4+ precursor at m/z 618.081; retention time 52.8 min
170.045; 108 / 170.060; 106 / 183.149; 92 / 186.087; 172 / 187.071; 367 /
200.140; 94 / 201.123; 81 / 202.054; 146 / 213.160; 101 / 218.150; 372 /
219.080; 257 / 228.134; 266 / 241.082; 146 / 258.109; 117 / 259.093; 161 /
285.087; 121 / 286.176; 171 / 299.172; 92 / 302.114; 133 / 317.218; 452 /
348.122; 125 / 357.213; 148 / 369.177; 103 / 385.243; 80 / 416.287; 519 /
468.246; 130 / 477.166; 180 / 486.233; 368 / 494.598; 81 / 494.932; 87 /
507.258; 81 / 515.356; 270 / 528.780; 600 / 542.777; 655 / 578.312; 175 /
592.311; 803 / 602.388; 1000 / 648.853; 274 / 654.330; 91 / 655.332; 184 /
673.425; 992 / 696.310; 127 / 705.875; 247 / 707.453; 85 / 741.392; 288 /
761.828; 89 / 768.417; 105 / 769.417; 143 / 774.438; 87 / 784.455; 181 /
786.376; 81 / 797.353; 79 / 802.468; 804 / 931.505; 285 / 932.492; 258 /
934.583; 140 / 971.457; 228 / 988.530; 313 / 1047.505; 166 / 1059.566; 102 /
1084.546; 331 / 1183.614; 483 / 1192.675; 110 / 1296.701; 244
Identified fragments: internal NA = 186.087, internal GE = 187.071, y2-18 = 200.140, y2-17 = 201.123, internal IV = 213.160, y2 = 218.150, b2 = 219.080, internal LN = 228.134, internal EE-18 = 241.082, internal AGE = 258.109, internal EE = 259.093, internal SVV = 286.176, internal LNA = 299.172, y3 = 317.218, b3 = 348.122, internal ASVV = 357.213, internal SVVV = 385.243, y4 = 416.287, b4 = 477.166, b8^2 = 486.233, y5 = 515.356, b9^2 = 542.777, b10^2 = 592.311, y6 = 602.388, b11^2 = 648.853, y7 = 673.425, b12^2 = 705.875, internal PLRQIV = 707.453, b13^2 = 741.392, y8-18 = 784.455, y8 = 802.468, y9 = 931.505, b8 = 971.457, y10 = 988.530, y11 = 1059.566, b9 = 1084.546, b10 = 1183.614, b11 = 1296.701
Peptide candidates:
* AM[Oxidation]EEPLRQIVLNAGEEASVVVAK - 99%
Chemical formula: C106H181N29O36S
Matched intensity: 77%
Cleavages seen: 17 of 22
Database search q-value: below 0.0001
Protein: Chaperonin GroEL (groEL, Q0KDR7)
Position in protein: 446-468
Residues whose order the peaks leave open: A1-M2, P5-Q8, A22-K23

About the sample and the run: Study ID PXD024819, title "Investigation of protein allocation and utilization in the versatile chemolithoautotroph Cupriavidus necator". The sample was obtained from Cupriavidus necator H16. Experimental condition: strain: H16 (DSM 428); genome: GCA_000009285.2; material: whole cells; setting: chemostat steady state; medium: minimal medium, ammonium limitation (fructose carbon source); dilution rate: 0.25 per hour. The protease here was trypsin. Fragmentation by HCD; spectra measured on Q Exactive HF.